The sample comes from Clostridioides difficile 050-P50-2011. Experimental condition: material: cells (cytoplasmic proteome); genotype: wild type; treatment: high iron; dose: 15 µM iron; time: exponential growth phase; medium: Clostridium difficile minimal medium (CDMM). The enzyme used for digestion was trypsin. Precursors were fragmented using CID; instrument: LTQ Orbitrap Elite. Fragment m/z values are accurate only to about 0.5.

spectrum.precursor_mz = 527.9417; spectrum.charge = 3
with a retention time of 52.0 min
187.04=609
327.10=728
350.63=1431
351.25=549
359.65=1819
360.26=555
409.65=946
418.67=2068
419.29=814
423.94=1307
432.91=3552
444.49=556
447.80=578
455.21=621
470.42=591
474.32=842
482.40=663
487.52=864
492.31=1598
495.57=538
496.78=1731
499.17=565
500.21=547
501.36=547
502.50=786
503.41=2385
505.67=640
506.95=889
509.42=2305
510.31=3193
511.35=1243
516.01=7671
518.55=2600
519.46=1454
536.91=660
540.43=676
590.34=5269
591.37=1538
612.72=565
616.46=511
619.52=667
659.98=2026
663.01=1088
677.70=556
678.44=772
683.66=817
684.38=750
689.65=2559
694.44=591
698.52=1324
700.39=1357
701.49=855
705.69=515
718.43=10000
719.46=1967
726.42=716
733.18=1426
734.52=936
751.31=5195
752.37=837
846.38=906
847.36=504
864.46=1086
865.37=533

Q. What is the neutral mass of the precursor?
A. 1580.803 Da; that is (m/z − 1.00728) times 3.

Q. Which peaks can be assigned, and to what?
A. 187.04 [b2], 423.94 [b9-H2O²⁺], 432.91 [b9²⁺], 474.32 [b5-H2O], 492.31 [b5], 496.78 [b10²⁺], 502.50 [y10²⁺], 503.41 [y5], 540.43 [b11²⁺], 590.34 [y6], 591.37 [y6 13C], 619.52 [y12²⁺], 659.98 [b14-H2O²⁺], 663.01 [y13²⁺], 694.44 [b7], 698.52 [y14²⁺], 700.39 [y7-H2O], 718.43 [y7], 719.46 [y7 13C], 751.31 [b8], 752.37 [b8 13C], 864.46 [b9], 865.37 [b9 13C]

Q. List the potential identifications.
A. VSASFSDGIQSGSLVK
Probability correct: 0.99

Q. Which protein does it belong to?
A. Calcium-binding adhesion protein (SAMEA1402399_00753, A0AB74Q8X4), residues 1487 to 1502 (shared; other genes: 6).

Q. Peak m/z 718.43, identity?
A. m/z 718.43 is assigned as y7, that is, the last 7 residues (QSGSLVK), charge 1+.

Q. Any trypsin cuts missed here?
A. No site was missed.

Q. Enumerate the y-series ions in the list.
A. y5, y6, y7, y10, y12, y13 and y14.